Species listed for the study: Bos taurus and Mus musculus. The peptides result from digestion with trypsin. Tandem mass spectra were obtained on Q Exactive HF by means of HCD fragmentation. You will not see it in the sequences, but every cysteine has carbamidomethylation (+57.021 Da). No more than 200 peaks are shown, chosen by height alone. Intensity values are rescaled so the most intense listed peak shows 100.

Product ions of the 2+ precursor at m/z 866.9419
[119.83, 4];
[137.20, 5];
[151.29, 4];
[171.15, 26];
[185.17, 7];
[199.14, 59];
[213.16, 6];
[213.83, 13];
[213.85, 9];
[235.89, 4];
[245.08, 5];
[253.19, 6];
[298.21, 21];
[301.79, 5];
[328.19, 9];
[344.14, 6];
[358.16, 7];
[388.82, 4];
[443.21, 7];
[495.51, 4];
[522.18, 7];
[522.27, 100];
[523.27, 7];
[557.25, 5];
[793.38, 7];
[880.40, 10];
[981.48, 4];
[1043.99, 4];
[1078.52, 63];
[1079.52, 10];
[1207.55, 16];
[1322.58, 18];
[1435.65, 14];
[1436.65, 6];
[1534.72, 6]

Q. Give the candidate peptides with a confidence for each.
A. VVVLDEPTSGVDPYSR
Chance of being right: 99%

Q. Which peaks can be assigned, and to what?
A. 171.15 (a2); 185.17 (internal VL-CO); 199.14 (b2); 213.16 (internal VL); 245.08 (internal DE); 298.21 (b3); 328.19 (internal VLD); 358.16 (internal LDE); 522.27 (y4); 523.27 (y4 13C); 557.25 (internal PTSGVD); 793.38 (y7); 880.40 (y8); 981.48 (y9); 1078.52 (y10); 1079.52 (y10 13C); 1207.55 (y11); 1322.58 (y12); 1435.65 (y13); 1436.65 (y13 13C); 1534.72 (y14)

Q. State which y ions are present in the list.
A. y4, y7, y8, y9, y10, y11, y12, y13 and y14.

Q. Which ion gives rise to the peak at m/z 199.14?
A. What appears at m/z 199.14 is b2, namely the first 2 residues (VV), charge 1+.